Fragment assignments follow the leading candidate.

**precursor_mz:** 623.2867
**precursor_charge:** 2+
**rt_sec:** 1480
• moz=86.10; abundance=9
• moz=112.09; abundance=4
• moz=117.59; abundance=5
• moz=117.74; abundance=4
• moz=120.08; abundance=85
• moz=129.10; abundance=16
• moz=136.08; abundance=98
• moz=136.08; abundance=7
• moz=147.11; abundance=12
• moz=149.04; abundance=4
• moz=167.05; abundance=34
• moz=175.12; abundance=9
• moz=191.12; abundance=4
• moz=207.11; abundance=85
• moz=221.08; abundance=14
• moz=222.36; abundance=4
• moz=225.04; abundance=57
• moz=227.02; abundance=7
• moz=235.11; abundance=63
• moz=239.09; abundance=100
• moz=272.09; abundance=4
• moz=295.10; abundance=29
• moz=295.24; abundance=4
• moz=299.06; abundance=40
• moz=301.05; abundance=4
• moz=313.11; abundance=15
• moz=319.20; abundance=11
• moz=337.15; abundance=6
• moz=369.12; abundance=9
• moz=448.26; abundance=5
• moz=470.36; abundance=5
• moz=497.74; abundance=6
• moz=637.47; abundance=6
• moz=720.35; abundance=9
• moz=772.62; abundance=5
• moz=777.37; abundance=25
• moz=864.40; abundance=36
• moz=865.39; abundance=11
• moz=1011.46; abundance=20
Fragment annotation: 120.08: imm(F) | 129.10: y1-H2O+ | 136.08: imm(Y) | 147.11: y1+ | 207.11: a2+ | 235.11: b2+ | 319.20: y3+ | 720.35: y7+ | 777.37: y8+ | 864.40: y9+ | 1011.46: y10+
Match: YAFSGGSEQTAK (99%)
Monoisotopic mass: 1244.5673 Da; Mass error: -6.8 ppm; Explained intensity: 53%; Bonds covered: 6 of 11; Protein: Uncharacterized protein (NITMOv2_0186, A0A0K2G6M7); Measured neutral mass: 1244.559 Da

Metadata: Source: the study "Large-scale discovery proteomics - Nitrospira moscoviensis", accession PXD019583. The material is from Nitrospira moscoviensis. Sample details: run type: fraction series; strain: M-1; genome: NZ_CP011801.1; material: cells; medium: NOB mineral salts medium with nitrite; setting: membrane bioreactor, steady state; extract: soluble protein fraction, high pH reversed-phase fractionated; fraction: high pH fraction 3. Protease: trypsin. Acquired on Q Exactive.